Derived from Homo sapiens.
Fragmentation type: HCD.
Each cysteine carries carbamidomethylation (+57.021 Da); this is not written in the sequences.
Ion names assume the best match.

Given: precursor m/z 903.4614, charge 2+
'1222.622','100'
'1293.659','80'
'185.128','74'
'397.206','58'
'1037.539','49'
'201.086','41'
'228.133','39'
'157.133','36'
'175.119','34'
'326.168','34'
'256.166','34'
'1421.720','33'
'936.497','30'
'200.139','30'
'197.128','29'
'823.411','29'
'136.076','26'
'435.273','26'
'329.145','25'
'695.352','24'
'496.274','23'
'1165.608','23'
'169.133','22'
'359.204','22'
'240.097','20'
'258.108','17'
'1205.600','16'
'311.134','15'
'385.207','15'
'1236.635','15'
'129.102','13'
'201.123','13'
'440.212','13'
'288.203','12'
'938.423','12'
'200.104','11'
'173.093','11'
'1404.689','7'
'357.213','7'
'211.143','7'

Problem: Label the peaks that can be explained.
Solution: y1 175.119 | y2 288.203 | y3 435.273 | y5 695.352 | y6 823.411 | y7 936.497 | y8 1037.539 | y9 1165.608 | y10 1222.622 | y11 1293.659 | y12 1421.720 | b2 185.128 | b3 256.166 | b4 385.207 | y10-NH3 1205.600 | y12-NH3 1404.689 | a2 157.133 | a4 357.213 | int AE-CO 173.093 | int QA 200.104 | int AE 201.086 | int EQ-H2O 240.097 | int EQ 258.108 | int AEQ-H2O 311.134 | int AEQ 329.145

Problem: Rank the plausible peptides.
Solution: ALAEQAGQTLQMEFLR
Confidence: firm

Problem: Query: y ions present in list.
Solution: y1, y2, y3, y5, y6, y7, y8, y9, y10, y11 and y12.

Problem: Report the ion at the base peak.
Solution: m/z 1222.622 is due to y10, that is, the last 10 residues (GQTLQMEFLR), charge 1+.

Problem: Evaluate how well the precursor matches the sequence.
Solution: theoretical_mz=903.4644; error=-3.3 ppm.